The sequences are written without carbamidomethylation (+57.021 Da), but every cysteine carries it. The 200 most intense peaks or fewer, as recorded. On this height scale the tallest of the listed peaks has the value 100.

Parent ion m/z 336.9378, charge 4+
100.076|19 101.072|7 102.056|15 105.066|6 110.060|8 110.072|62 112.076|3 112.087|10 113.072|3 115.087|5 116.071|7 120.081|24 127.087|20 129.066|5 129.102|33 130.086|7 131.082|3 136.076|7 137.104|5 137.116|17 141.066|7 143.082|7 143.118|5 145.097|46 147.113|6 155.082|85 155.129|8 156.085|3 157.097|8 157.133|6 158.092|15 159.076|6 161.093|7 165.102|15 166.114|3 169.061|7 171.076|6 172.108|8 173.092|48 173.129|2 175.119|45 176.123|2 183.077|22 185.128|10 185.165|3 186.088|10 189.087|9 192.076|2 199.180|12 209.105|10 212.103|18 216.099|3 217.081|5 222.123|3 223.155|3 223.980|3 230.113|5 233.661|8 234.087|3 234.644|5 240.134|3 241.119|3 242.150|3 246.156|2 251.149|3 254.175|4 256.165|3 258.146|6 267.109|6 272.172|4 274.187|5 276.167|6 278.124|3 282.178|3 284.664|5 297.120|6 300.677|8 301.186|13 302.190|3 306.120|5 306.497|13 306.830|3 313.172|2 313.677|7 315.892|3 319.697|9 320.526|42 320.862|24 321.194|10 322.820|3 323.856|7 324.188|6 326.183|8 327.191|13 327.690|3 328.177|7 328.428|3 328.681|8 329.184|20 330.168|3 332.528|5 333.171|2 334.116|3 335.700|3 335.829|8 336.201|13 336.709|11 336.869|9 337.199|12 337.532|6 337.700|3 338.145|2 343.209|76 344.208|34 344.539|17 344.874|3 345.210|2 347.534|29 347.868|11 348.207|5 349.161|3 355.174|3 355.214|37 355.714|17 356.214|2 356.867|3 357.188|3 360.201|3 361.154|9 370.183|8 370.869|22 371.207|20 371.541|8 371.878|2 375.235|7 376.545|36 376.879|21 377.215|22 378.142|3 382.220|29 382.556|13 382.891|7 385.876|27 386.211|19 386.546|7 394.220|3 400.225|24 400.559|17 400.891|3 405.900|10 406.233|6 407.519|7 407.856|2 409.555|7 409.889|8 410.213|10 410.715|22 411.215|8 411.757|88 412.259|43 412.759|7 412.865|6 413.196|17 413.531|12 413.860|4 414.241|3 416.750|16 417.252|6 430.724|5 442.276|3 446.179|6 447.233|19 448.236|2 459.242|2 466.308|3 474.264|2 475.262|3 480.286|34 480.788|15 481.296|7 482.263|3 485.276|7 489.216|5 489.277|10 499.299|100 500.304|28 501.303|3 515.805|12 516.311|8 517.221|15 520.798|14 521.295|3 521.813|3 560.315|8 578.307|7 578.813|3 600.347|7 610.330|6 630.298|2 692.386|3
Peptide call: EANAHLAAVHRR
Probability correct: 99%
PTMs: none
Formula: C56H93N23O16
Mass error: +3.7 ppm
Explained intensity: 31%
Backbone bonds with an ion: 10 of 11
Source protein: Vimentin-type intermediate filament-associated coiled-coil protein (VMAC, Q2NL98)
Location: 11-22
Species: Homo sapiens
Order not shown by the fragments: A8-V9
Interpreted peaks: 411.757 -> y7^2, 110.072 -> immonium H, 173.092 -> a2, 175.119 -> y1, 412.259 -> y7^2+i, 320.526 -> y8^3, 355.214 -> y6^2, 480.286 -> y8^2, 344.208 -> y9^3, 382.220 -> y10^3, 320.862 -> y8^3+i, 183.077 -> b2-H2O, 344.539 -> y9^3+i, 355.714 -> y6^2+i, 102.056 -> a1, 480.788 -> y8^2+i, 158.092 -> y1-NH3, 382.556 -> y10^3+i, 515.805 -> y9^2, 405.900 -> y11^3, 321.194 -> y8^3+2i, 112.087 -> immonium R-NH3, 319.697 -> y5^2, 516.311 -> y9^2+i, 382.891 -> y10^3+2i, 412.759 -> y7^2+2i, 406.233 -> y11^3+i, 297.120 -> b3-H2O, 234.644 -> y3^2, 256.165 -> internal-LAA, 242.150 -> internal-AAV, 344.874 -> y9^3+2i, 166.114 -> y2^2, 356.214 -> y6^2+2i, 345.210 -> y9^3+3i, 176.123 -> y1+i

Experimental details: Biological source: Homo sapiens. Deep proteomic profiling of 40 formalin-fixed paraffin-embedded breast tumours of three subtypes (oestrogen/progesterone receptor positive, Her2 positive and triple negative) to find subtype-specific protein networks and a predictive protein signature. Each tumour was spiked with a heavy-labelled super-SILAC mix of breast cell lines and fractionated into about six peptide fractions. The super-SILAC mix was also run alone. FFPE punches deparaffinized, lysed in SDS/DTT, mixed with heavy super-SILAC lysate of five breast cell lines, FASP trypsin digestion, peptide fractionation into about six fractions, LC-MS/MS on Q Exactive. The proteins had been digested by trypsin. Ions fragmented via HCD.